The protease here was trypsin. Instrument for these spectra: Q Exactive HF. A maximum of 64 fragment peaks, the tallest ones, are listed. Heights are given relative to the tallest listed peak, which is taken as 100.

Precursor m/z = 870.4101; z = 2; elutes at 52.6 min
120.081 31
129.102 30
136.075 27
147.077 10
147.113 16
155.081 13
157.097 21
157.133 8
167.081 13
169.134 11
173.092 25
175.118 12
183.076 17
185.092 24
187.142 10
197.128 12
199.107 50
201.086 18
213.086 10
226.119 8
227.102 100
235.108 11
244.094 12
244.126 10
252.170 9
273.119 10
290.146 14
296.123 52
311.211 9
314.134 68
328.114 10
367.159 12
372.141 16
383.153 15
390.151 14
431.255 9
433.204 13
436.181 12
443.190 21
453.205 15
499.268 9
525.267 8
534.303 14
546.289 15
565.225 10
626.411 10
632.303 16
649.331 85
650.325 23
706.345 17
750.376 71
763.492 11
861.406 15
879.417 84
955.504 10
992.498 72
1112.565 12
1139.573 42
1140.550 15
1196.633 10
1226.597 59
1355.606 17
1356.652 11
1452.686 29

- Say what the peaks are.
  * 290.146 = y2+ +RD
* 453.205 = y3+ +Y
* 649.331 = y5+ +PV
* 750.376 = y6+ +T
* 879.417 = y7+ +E
* 992.498 = y8+ +L
* 1139.573 = y9+ +F
* 1226.597 = y10+ +S
* 1452.686 = y12+ +PE
* 201.086 = b2+ +EA
* 861.406 = b8+
* 273.119 = y2-NH3+
* 436.181 = y3-NH3+
* 632.303 = y5-NH3+
* 183.076 = b2-H2O+
* 367.159 = b4-H2O+
* 173.092 = a2+
* 157.097 = internal-SP-CO
* 167.081 = internal-SP-H2O
* 169.134 = internal-PV-CO
* 185.092 = internal-SP
* 197.128 = internal-PV
* 199.107 = internal-TP
* 227.102 = internal-PE
* 235.108 = internal-SF
* 296.123 = internal-SPE-H2O
* 314.134 = internal-SPE
* 120.081 = imm F
* 136.075 = imm Y

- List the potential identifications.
  EASPESFLETPVYRD
Probability: 0.99

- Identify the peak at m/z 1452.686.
  Assignment for m/z 1452.686: y12+, i.e. the last 12 residues (PESFLETPVYRD), charge 1+.

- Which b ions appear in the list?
  b2 and b8.

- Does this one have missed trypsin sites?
  1, located after R14.